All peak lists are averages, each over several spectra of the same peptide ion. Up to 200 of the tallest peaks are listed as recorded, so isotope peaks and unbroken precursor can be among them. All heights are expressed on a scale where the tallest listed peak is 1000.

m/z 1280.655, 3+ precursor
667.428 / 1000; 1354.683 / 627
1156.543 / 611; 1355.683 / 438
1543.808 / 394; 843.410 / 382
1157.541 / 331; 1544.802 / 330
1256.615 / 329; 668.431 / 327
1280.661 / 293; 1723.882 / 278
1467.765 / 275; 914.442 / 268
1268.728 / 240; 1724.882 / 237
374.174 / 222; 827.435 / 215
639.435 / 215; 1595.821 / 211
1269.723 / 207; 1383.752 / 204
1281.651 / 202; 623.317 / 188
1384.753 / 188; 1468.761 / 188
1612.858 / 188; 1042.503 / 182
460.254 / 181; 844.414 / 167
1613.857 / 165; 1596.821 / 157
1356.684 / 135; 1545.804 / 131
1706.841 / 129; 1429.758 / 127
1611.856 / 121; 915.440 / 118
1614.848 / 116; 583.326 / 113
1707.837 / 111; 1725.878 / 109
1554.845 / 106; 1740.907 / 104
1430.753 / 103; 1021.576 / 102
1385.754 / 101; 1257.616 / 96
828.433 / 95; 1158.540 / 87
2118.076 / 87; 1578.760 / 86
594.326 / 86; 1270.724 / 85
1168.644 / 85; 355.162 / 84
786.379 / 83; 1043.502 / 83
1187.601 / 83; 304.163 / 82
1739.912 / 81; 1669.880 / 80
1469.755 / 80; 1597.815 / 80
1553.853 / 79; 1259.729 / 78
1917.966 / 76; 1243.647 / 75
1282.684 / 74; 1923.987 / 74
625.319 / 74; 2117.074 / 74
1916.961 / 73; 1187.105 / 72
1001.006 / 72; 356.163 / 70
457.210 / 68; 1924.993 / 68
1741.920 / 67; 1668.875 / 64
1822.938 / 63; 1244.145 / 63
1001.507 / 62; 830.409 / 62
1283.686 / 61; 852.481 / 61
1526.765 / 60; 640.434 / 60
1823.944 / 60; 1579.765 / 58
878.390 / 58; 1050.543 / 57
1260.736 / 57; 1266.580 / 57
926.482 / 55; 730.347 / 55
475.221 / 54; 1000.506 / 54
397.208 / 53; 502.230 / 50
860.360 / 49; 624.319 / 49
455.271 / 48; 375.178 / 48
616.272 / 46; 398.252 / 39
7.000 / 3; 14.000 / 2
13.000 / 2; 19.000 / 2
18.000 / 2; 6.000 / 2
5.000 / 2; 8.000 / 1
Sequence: RQLGLVPQEFNFNPFETVQQIVVNQAGYYGVER (99%)
PTMs: none
Molecular formula: C175H263N47O51
Matched intensity: 72%
Backbone bonds with an ion: 22 of 32
Taxon: Escherichia coli
Fragment ions: 304.163 y2, 355.162 int(PQE), 356.163 int(PFE-H2O), 374.174 int(PFE), 375.178 int(PFE) iso1, 398.252 b3, 455.271 b4, 460.254 y4, 475.221 int(PFET), 502.230 int(PQEF), 616.272 int(PQEFN), 623.317 y5, 624.319 y5 iso1, 639.435 a6, 640.434 a6 iso1, 667.428 b6, 668.431 b6 iso1, 786.379 y6, 843.410 y7, 844.414 y7 iso1, 914.442 y8, 915.440 y8 iso1, 1000.506 b17-H2O²⁺, 1001.006 b17-H2O²⁺ iso1, 1001.507 b17-H2O²⁺ iso2, 1021.576 b9, 1042.503 y9, 1043.502 y9 iso1, 1050.543 b18-NH3²⁺, 1156.543 y10, 1157.541 y10 iso1, 1158.540 y10 iso2, 1168.644 b10, 1187.105 b20²⁺, 1187.601 b20²⁺ iso1, 1243.647 b21²⁺, 1244.145 b21²⁺ iso1, 1280.661 precursor³⁺, 1282.684 b11, 1283.686 b11 iso1, 1354.683 y12, 1355.683 y12 iso1, 1356.684 y12 iso2, 1429.758 b12, 1430.753 b12 iso1, 1467.765 y13, 1468.761 y13 iso1, 1469.755 y13 iso2, 1526.765 b13-NH3, 1543.808 b13, 1544.802 b13 iso1, 1545.804 b13 iso2, 1595.821 y14, 1596.821 y14 iso1, 1597.815 y14 iso2, 1706.841 y15-NH3, 1707.837 y15-NH3 iso1, 1723.882 y15, 1724.882 y15 iso1, 1725.878 y15 iso2, 1822.938 y16, 1823.944 y16 iso1, 1916.961 b16, 1917.966 b16 iso1, 1923.987 y17, 1924.993 y17 iso1, 2117.074 b18, 2118.076 b18 iso1

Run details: Species sampled: Escherichia coli. Fragmentation: HCD.